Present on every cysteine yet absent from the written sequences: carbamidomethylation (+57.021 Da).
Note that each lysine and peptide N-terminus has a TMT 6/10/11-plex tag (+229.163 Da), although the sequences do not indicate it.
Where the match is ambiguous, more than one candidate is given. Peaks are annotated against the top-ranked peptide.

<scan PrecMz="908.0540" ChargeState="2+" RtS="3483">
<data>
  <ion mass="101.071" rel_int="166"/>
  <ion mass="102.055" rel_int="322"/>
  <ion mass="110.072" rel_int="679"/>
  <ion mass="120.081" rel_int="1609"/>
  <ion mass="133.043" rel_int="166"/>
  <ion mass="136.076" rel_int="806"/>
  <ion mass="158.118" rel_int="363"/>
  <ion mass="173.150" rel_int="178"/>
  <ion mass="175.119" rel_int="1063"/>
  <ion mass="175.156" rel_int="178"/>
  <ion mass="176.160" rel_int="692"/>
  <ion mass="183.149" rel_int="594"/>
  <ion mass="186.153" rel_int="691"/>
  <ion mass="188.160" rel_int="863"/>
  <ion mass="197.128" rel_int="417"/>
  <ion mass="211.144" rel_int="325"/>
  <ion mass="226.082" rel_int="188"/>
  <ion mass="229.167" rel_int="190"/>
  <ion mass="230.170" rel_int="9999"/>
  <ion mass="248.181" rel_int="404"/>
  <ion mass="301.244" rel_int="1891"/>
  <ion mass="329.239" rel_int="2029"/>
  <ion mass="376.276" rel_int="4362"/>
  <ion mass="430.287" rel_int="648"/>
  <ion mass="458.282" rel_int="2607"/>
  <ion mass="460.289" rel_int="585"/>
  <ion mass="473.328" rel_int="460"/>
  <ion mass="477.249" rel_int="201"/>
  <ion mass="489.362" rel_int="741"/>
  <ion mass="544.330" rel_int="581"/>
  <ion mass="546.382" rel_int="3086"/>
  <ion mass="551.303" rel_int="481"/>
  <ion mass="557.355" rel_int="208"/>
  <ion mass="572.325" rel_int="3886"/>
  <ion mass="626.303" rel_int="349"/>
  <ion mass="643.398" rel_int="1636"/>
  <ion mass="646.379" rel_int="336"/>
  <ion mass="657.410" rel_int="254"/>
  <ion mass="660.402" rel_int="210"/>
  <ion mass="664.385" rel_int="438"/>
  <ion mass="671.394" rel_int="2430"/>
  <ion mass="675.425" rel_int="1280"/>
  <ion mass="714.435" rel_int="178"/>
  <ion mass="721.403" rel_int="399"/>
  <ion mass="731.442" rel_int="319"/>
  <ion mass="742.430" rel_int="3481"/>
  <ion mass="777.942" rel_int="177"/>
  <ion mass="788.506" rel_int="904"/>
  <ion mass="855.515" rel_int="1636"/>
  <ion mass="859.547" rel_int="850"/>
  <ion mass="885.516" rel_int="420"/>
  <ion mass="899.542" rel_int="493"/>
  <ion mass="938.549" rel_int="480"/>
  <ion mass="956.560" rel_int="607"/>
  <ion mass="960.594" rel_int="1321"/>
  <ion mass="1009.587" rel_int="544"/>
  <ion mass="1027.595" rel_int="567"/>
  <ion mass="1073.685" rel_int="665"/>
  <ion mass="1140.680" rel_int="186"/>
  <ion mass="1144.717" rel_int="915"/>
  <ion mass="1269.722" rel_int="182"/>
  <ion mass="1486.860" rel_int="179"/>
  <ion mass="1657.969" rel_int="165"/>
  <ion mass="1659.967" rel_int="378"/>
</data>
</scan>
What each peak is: y1 +K (376.276), y2 +L (489.362), y3 +G (546.382), y4 +E (675.425), y5 +L (788.506), y6 +A (859.547), y7 +T (960.594), y8 +I (1073.685), y9 +A (1144.717), y12 +ENV (1486.860), b1 +V (329.239), b2 +E (458.282), b3 +N (572.325), b4 +V (671.394), b5 +A (742.430), b6 +I (855.515), b7 +T (956.560), b8 +A (1027.595), b9 +L (1140.680), b10 +E (1269.722), y4-H2O (657.410), b7-H2O (938.549), b8-H2O (1009.587), a1 (301.244), a2 (430.287), a3 (544.330), a4 (643.398), a5 (714.435), prec-NH3^2 (899.542), Imm-E (102.055), tag ion (230.170)
Top candidate: VENVAITALEGLK
Posterior probability: 0.99
PTMs: only the fixed ones
Calculated mass: 1814.0919 Da
Precursor error: +0.9 ppm
Explained intensity: 77%
Backbone bonds with an ion: 12 of 12
Protein: Creatine kinase S-type, mitochondrial (Ckmt2, Q6P8J7)
Residues: 188-200
Cleavage: one end was not made by the enzyme
Order taken from the database: none

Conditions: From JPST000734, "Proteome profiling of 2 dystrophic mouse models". This sample is of Mus musculus origin. Conditions of this sample: strain: C57BL/6 background; material: tibialis anterior muscle; health: mixed: healthy and Duchenne muscular dystrophy models; time: 16 weeks of age; multiplexed genotypes: wild type, mdx, mdx52 (3 mice each); fraction: IEF fraction 48. Enzymatic digestion was performed using trypsin. Fragmentation by HCD; spectra measured on Q Exactive.